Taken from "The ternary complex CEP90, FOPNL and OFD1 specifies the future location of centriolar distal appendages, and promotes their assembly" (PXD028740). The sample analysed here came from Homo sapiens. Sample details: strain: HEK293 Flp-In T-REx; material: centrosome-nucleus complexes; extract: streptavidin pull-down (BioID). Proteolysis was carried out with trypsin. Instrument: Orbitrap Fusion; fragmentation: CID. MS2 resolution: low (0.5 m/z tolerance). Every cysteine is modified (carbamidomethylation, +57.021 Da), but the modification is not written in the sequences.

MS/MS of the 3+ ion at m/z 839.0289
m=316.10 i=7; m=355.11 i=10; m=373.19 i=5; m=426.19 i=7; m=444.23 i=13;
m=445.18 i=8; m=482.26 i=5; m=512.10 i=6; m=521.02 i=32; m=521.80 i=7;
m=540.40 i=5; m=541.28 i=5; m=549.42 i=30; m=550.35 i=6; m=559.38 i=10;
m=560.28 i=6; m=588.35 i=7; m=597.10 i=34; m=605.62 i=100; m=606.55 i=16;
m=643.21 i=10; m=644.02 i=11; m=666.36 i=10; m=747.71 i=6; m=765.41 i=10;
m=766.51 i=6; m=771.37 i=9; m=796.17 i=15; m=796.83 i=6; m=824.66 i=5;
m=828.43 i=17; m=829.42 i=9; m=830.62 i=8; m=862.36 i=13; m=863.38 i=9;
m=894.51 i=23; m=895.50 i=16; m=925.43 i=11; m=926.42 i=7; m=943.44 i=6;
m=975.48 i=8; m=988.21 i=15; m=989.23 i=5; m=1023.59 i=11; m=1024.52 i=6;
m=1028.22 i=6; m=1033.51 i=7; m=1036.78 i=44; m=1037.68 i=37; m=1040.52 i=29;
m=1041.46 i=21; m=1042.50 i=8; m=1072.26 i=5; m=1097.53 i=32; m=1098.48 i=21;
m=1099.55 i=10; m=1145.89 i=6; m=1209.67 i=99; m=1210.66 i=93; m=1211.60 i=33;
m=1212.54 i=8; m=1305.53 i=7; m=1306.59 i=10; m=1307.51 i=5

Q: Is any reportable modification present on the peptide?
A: No modification to report.

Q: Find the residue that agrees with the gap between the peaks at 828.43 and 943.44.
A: The gap comes to 115.01. The residue that fits is aspartate (D), residue mass 115.03.

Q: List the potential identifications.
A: EAGDAPPDDGPPGELGPDGPDGPEEK
Confidence: very strong, 99%

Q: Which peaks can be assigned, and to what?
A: 559.38: y5 | 771.37: y7 | 828.43: y8 | 943.44: y9 | 1040.52: y10 | 521.02: y10^2 | 1097.53: y11 | 549.42: y11^2 | 1210.66: y12 | 796.17: y16^2 | 824.66: y17^2 | 988.21: y20^2 | 1036.78: y21^2 | 1072.26: y22^2 | 373.19: b4 | 444.23: b5 | 925.43: b10 | 1305.53: b14 | 355.11: b4-18 | 426.19: b5-18 | 829.42: y8+i | 1041.46: y10+i | 1098.48: y11+i | 1211.60: y12+i

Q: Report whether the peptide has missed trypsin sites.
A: Missed sites: 0.